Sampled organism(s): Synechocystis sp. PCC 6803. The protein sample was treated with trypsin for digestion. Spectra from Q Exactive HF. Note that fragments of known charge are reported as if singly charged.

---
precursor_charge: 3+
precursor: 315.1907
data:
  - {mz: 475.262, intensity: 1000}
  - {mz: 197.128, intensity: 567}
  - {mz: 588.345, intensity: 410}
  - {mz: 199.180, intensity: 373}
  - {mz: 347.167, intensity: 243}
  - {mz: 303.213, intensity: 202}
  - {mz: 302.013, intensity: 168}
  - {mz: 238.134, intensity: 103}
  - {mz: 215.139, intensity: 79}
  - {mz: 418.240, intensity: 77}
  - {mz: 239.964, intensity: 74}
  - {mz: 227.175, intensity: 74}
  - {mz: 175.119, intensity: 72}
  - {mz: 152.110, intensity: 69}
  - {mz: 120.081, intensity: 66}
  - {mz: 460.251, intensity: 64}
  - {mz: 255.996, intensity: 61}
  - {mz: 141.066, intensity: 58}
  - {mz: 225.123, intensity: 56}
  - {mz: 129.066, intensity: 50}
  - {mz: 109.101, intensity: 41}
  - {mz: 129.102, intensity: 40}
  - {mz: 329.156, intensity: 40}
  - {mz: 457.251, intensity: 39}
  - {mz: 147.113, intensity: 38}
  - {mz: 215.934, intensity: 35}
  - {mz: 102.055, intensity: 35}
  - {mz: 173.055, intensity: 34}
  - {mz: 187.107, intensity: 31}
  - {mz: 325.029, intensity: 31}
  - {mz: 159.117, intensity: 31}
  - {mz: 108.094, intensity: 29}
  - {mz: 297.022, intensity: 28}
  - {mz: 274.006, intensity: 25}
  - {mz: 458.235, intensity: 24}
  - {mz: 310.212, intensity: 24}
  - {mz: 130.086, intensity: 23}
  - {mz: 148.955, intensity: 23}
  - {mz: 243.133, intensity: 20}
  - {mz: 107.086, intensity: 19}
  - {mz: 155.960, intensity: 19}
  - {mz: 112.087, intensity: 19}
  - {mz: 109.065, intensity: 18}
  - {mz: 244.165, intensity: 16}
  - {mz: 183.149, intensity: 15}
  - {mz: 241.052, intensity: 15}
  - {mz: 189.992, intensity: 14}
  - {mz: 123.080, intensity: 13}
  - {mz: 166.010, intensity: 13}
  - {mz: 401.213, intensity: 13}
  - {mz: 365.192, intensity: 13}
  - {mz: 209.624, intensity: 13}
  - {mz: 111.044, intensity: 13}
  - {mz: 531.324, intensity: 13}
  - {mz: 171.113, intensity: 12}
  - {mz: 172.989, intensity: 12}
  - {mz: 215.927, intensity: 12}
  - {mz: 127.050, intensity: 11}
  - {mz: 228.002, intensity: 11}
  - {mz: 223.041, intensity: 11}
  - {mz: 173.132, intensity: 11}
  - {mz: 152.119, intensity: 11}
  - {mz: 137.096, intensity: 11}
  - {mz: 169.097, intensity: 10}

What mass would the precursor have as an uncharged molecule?
942.550 Da, where the mass equals 3 times (m/z − 1.00728).

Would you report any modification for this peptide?
No modification to report.

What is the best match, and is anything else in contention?
ELIIGDRK
ID confidence: 99%

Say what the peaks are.
475.26: y4 | 588.35: y5 | 199.18: internal LI-28 | 303.21: y2 | 238.13: y4(2+) | 215.14: a2 | 418.24: y3 | 227.18: internal LI | 152.11: y2(2+) | 225.12: b2-18 | 129.10: y1-18 | 329.16: internal GDR | 457.25: y4-18 | 147.11: y1 | 102.06: a1 | 173.06: internal GD | 458.24: y4-17 | 130.09: y1-17 | 243.13: b2 | 112.09: Imm-R-17 | 401.21: y3-17 | 209.62: y3(2+) | 171.11: internal IG

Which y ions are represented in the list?
y1, y2, y3, y4 and y5.